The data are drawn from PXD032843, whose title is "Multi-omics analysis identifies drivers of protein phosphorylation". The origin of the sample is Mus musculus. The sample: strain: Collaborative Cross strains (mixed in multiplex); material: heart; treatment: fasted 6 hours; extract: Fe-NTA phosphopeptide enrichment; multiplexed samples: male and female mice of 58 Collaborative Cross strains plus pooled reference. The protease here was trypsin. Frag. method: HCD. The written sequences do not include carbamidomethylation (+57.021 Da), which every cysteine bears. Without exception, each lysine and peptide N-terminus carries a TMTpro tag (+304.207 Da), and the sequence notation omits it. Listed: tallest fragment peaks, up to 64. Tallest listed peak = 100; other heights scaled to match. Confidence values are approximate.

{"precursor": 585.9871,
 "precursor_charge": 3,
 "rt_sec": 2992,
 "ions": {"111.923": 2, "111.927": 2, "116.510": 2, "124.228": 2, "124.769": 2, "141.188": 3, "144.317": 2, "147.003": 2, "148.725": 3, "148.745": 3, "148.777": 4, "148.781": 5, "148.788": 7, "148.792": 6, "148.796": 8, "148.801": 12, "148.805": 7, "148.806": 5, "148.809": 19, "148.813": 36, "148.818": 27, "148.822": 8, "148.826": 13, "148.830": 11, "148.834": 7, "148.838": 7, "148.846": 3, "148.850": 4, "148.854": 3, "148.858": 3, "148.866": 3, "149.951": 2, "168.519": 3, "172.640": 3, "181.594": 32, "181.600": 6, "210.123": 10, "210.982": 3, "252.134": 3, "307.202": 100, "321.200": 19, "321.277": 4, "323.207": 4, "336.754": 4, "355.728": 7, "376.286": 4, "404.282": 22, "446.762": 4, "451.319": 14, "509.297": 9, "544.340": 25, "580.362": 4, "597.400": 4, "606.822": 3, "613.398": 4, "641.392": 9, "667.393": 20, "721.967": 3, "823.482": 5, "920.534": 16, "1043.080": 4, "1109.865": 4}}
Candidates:
1) VAS[Phospho]PPPGVSEK: 99%
Modified residues: phosphorylation on S3; Chemical formula: C63[13C]14H129N14[15N]4O25P; Error: -4.0 ppm; Backbone bonds with an ion: 7 of 10; Species: Mus musculus; Measured neutral mass: 1754.939 Da
Peaks accounted for:
  544.340 b3-H3PO4
  404.282 b1
  667.393 y3
  920.534 y6
  451.319 y1
  641.392 b4-H3PO4
  509.297 y7 2+
  823.482 y5
  580.362 y2
  376.286 a1
  252.134 int PPG